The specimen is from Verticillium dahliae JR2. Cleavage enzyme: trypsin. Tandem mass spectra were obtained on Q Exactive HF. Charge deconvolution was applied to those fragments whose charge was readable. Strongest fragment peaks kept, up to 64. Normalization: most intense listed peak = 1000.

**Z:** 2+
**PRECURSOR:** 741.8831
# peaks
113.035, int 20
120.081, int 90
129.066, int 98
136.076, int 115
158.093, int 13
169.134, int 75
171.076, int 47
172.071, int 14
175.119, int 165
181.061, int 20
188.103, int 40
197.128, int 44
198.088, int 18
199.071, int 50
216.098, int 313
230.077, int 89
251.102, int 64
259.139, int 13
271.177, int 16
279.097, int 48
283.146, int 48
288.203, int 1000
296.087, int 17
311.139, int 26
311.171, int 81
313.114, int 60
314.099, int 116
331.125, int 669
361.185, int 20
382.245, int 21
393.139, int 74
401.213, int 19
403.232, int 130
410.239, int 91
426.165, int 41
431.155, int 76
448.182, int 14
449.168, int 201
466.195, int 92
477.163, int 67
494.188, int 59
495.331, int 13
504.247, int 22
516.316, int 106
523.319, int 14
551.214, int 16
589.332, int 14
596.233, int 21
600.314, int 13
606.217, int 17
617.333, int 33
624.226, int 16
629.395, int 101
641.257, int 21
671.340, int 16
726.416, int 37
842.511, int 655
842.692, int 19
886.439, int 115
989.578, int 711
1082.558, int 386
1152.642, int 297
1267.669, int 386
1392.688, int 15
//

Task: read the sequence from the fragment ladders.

The precursor at m/z 741.8831, charge 2+, has a neutral mass of 1481.752 Da.

The y series goes from the C-terminus, and its starting value is water plus a proton (19.018):
y1 175.119: +156.101 = R
y2 288.203: +113.084 = L/I
y3 403.232: +115.029 = D
y4 516.316: +113.084 = L/I
y5 629.395: +113.079 = L/I
y7 842.511: +213.116 = possibly G + R, or N + V
y8 989.578: +147.067 = F
y9 1152.642: +163.064 = Y
y10 1267.669: +115.027 = D
Step from the last y ion to MH+: 215.09 = possibly N + T, or Q + S

b series, N-terminal residue first, counted from a proton (1.007):
b2 216.098: +215.091 = possibly N + T, or Q + S
b3 331.125: +115.027 = D
b4 494.188: +163.063 = Y
b5 641.257: +147.069 = F

From these steps alone: <gap 215.091>DYF<gap 213.116>LLDLR. L = Leu or Ile.

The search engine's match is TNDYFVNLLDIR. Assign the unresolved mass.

215.091 = TN (calculated 215.091)
213.116 = VN (calculated 213.111)
Total: 1481.751 Da calculated, 1481.752 Da from the precursor.

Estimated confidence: 99%
Assigned peaks: 288.203 (y2), 989.578 (y8), 331.125 (b3), 842.511 (y7), 1267.669 (y10), 216.098 (b2), 1152.642 (y9), 175.119 (y1), 403.232 (y3), 314.099 (b3-NH3), 136.076 (imm(Y)), 516.316 (y4), 629.395 (y5), 466.195 (a4), 120.081 (imm(F)), 230.077 (int ND), 393.139 (int NDY), 477.163 (b4-NH3), 251.102 (int DY-CO), 313.114 (b3-H2O), 494.188 (b4), 199.071 (b2-NH3), 279.097 (int DY), 283.146 (int YF-CO), 426.165 (int DYF), 188.103 (a2), 726.416 (y6-NH3), 311.139 (int YF), 641.257 (b5), 361.185 (int FVN), 198.088 (b2-H2O), 624.226 (b5-NH3), 271.177 (y2-NH3), 158.093 (y1-NH3)